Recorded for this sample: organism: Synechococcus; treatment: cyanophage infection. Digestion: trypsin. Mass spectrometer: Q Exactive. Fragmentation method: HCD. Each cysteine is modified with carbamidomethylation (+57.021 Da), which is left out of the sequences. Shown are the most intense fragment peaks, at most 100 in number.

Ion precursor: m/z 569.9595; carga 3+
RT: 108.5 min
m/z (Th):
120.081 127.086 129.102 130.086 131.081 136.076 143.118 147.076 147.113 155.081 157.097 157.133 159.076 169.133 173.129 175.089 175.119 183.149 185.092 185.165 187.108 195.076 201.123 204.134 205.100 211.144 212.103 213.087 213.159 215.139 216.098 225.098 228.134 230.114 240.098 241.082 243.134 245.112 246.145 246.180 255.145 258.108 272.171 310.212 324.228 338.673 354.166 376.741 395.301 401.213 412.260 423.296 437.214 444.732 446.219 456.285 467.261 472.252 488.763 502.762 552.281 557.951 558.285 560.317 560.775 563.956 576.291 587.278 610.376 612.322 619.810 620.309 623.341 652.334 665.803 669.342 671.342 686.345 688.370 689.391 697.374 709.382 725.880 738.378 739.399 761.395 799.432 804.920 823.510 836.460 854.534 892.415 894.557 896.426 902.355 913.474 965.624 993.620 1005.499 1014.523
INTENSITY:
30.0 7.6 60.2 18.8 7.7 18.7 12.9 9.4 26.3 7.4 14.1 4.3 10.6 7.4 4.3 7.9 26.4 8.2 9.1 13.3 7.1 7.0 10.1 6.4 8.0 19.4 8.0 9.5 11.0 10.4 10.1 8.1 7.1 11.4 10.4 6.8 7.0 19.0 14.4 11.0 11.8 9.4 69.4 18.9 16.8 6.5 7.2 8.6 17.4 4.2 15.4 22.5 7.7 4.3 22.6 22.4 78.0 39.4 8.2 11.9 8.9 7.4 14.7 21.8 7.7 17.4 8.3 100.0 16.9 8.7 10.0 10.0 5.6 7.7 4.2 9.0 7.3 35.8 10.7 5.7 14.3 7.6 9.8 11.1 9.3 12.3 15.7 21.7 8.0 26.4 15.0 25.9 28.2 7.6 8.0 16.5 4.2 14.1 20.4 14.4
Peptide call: QELVSHTNLVDAEPR
Est. probability: 99%
Mods: none; Chemical formula: C72H118N22O26; Error: -1.2 ppm; Matched intensity: 35%; Order not shown by the fragments: Q1-E2
Peak assignments:
- 175.119: y1
- 230.114: a2
- 240.098: b2-H2O
- 241.082: b2-NH3
- 255.145: y2-NH3
- 258.108: b2
- 272.171: y2
- 338.673: b6-H2O++
- 354.166: b3-NH3
- 401.213: y3
- 446.219: b8-H2O++
- 472.252: y4
- 502.762: b9-H2O++
- 563.956: precursor-H2O+++
- 576.291: y10++
- 587.278: y5
- 619.810: y11++
- 620.309: y11++ 13C
- 669.342: y12++
- 686.345: y6
- 725.880: y13++
- 799.432: y7
- 892.415: b8-NH3
- 913.474: y8
- 1005.499: b9-NH3
- 1014.523: y9